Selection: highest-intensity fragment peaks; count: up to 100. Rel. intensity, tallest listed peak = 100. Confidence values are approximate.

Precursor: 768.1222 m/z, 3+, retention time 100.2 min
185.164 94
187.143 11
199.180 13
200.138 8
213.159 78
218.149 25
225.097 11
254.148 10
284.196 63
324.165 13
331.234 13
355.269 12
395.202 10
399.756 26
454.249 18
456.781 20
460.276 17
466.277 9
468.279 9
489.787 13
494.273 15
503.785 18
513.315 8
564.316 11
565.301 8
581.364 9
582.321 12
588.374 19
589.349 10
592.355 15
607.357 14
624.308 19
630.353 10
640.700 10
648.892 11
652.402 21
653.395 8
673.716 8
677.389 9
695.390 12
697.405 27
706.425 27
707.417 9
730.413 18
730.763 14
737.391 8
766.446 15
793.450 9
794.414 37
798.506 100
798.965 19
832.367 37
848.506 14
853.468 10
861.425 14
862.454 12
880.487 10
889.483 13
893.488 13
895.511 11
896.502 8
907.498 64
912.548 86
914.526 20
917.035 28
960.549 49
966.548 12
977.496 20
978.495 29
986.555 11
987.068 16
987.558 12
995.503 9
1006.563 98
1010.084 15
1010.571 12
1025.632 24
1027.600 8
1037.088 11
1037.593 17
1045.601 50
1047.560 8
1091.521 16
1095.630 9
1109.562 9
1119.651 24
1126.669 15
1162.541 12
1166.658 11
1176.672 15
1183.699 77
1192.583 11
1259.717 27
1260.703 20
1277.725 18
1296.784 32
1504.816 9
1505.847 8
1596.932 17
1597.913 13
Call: IVAVSHVSNVLGTINPIKEIAK
P(correct): 0.99
Modified residues: none
Formula: C104H180N28O30
Monoisotopic mass: 2301.3420 Da
Mass error: +1.2 ppm
Share of listed intensity explained: 70%
Bonds covered: 18 of 21
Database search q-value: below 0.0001
Protein: Cysteine desulfurase (BATR1942_14260, A0ABM5M154)
Location: 165-186
Precursor neutral mass: 2301.345 Da
Order not shown by the fragments: I1-V2, P16-I17, A21-K22
Fragment annotation: 185.164 a2, 200.138 y2-H2O, 213.159 b2, 218.149 y2, 225.097 internal SH, 284.196 b3, 324.165 internal VSH, 331.234 y3, 395.202 internal AVSH, 399.756 y7^2, 454.249 b9^2, 456.781 y8^2, 460.276 y4, 468.279 internal PIKE, 503.785 b10^2, 513.315 y9^2, 581.364 internal PIKEI, 588.374 y5, 589.349 b6-H2O, 592.355 y11^2, 607.357 b6, 630.353 b13-H2O^2, 648.892 y12^2, 652.402 internal PIKEIA, 697.405 y20^3, 706.425 b7, 793.450 b8, 798.506 y7, 798.965 y15^2, 848.506 y16^2, 889.483 b9-H2O, 895.511 y8-NH3, 907.498 b9, 912.548 y8, 917.035 y17^2, 960.549 y18^2, 986.555 b19^2, 1006.563 b10, 1010.084 y19^2, 1025.632 y9, 1037.088 y20-NH3^2, 1037.593 y20-NH3^2 M+1, 1045.601 y20^2, 1119.651 b11, 1126.669 y10, 1166.658 y11-NH3, 1176.672 b12, 1183.699 y11, 1259.717 b13-H2O, 1260.703 b13-NH3, 1277.725 b13, 1296.784 y12, 1596.932 y15

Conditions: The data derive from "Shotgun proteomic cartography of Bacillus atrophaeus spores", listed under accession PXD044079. Sample organism: Bacillus atrophaeus ATCC 9372. Experimental condition: strain: ATCC 9372; material: spores; extract: SDS-PAGE single band, trypsin digest. Digest: trypsin. Spectra from Q Exactive HF.